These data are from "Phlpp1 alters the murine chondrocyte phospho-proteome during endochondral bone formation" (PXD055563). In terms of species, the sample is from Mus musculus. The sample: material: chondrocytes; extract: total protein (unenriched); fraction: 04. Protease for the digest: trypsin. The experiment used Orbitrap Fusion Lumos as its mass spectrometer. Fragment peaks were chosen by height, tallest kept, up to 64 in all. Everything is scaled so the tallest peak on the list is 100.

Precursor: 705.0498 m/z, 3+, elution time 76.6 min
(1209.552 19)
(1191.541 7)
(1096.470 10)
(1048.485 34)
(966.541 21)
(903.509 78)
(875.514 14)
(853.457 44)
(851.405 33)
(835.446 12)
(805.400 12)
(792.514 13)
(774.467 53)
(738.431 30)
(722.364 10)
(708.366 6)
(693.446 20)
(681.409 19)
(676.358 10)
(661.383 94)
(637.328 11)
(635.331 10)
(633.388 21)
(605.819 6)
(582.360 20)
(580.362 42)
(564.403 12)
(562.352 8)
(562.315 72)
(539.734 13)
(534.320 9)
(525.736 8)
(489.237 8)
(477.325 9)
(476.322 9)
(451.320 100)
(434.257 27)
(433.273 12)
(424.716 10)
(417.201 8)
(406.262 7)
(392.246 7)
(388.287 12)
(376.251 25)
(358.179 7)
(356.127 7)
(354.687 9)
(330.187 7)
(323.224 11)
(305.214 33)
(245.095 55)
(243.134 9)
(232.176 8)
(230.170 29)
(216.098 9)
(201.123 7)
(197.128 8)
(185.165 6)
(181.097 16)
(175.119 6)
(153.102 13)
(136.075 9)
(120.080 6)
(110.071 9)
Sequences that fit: {"[TMTpro]-EQVLEPM[Oxidation]LN[Deamidated]GTEK[TMTpro]": "70%", "[TMTpro]-EQVLEP[Oxidation]MLN[Deamidated]GTEK[TMTpro]": "25%"}
The fragments leave the site open.
Protein match: DNA topoisomerase 2-alpha (Top2a, Q01320)
Neutral mass: 2112.128 Da
Peak identities, taking the likeliest candidate:
| m/z | ion |
|---|---|
| 243.134 | internal LE |
| 245.095 | internal PM[Oxidation] |
| 305.214 | whole tag |
| 358.179 | internal PM[Oxidation]L |
| 406.262 | a1 |
| 434.257 | b1 |
| 451.320 | y1 |
| 534.320 | a2 |
| 562.315 | b2 |
| 562.352 | y2-H2O |
| 580.362 | y2 |
| 605.819 | y8^2+ |
| 633.388 | a3 |
| 661.383 | b3 |
| 681.409 | y3 |
| 738.431 | y4 |
| 774.467 | b4 |
| 835.446 | y5-H2O |
| 853.457 | y5 |
| 875.514 | a5 |
| 903.509 | b5 |
| 966.541 | y6 |